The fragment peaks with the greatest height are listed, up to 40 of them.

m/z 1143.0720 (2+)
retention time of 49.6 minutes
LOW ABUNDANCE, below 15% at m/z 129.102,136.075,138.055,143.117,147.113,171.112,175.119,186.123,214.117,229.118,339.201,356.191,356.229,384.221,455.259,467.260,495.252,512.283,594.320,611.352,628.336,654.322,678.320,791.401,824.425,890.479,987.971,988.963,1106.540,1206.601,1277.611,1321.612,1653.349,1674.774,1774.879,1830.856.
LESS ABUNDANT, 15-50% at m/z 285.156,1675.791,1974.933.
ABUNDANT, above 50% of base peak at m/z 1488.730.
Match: AVNVAGVGEPGEVTDVIEMKDR
Posterior probability: 0.99
Elemental formula: C96H161N27O35S
Error: -3.3 ppm
Explained intensity: 72%
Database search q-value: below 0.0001
Protein match: Titin (Ttn, A2ASS6)
Organism: Mus musculus
Neutral mass: 2284.129 Da
What each peak is: a2 143.117, b2 171.112, y1 175.119, int(VN-CO) 186.123, int(VN) 214.117, int(EV) 229.118, b3 285.156, a4 356.229, b4 384.221, b5 455.259, b6-NH3 495.252, b6 512.283, b7-NH3 594.320, b7 611.352, y5 678.320, y6 791.401, y7 890.479, y9 1106.540, y13 1488.730, y15 1674.774, y15 iso1 1675.791, y17 1830.856

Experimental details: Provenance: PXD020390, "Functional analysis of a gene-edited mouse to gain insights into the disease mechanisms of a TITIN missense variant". Species: Mus musculus. Experimental condition: material: heart. Protease: trypsin. Acquired on Q Exactive.